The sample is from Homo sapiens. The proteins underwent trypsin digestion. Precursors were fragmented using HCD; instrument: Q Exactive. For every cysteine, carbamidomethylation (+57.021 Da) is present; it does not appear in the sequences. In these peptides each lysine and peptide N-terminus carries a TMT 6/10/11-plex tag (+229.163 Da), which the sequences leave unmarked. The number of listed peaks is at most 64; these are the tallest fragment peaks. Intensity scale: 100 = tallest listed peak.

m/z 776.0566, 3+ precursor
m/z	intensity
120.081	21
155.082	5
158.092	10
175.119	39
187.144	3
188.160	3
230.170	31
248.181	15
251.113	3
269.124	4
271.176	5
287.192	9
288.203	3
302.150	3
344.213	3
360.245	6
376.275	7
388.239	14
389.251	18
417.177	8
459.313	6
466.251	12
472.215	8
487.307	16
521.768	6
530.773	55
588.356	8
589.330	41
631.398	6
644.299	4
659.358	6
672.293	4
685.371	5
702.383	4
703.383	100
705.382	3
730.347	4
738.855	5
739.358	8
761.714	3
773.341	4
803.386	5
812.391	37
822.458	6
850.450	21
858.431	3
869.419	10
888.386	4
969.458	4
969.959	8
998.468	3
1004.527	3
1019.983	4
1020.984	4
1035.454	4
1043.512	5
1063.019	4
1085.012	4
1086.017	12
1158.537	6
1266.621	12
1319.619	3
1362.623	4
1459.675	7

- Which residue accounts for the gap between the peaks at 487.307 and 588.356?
  The separation is 101.049, consistent with threonine (T) at residue mass 101.048.

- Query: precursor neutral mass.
  Take the m/z, subtract 1.00728, multiply what remains by 3, and you get 2325.148 Da.

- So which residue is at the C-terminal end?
  Arginine, written R.

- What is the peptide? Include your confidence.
  #1 GTVTDFPGFDERADAETLR - near certain, 99%

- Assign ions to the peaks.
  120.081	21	immonium F
155.082	5	int(PG)
158.092	10	y1-NH3
175.119	39	y1
187.144	3	unknown
188.160	3	unknown
230.170	31	cleaved tag
248.181	15	unknown
251.113	3	unknown
269.124	4	unknown
271.176	5	y2-NH3
287.192	9	b1
288.203	3	y2
302.150	3	int(FPG)
344.213	3	unknown
360.245	6	a2
376.275	7	unknown
388.239	14	b2
389.251	18	y3
417.177	8	int(DFPG)
459.313	6	a3
466.251	12	y8²⁺
472.215	8	int(DERA)
487.307	16	b3
521.768	6	y9-H2O²⁺
530.773	55	y9²⁺
588.356	8	b4
589.330	41	y5
631.398	6	unknown
644.299	4	unknown
659.358	6	unknown
672.293	4	unknown
685.371	5	b5-H2O
702.383	4	unknown
703.383	100	b5
705.382	3	unknown
730.347	4	y13-NH3²⁺
738.855	5	y13²⁺
739.358	8	y13²⁺+i
761.714	3	unknown
773.341	4	unknown
803.386	5	b13-NH3²⁺
812.391	37	y14²⁺
822.458	6	a6
850.450	21	b6
858.431	3	unknown
869.419	10	b14²⁺
888.386	4	unknown
969.458	4	b16²⁺
969.959	8	y17²⁺
998.468	3	unknown
1004.527	3	b8
1019.983	4	b17²⁺
1020.984	4	unknown
1035.454	4	unknown
1043.512	5	y9-NH3
1063.019	4	unknown
1085.012	4	unknown
1086.017	12	unknown
1158.537	6	y10-NH3
1266.621	12	b10
1319.619	3	unknown
1362.623	4	y12-NH3
1459.675	7	y13-NH3

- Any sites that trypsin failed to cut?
  Total missed: 1 (after R12).

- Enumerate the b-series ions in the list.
  b1, b2, b3, b4, b5, b6, b8, b10, b14, b16 and b17.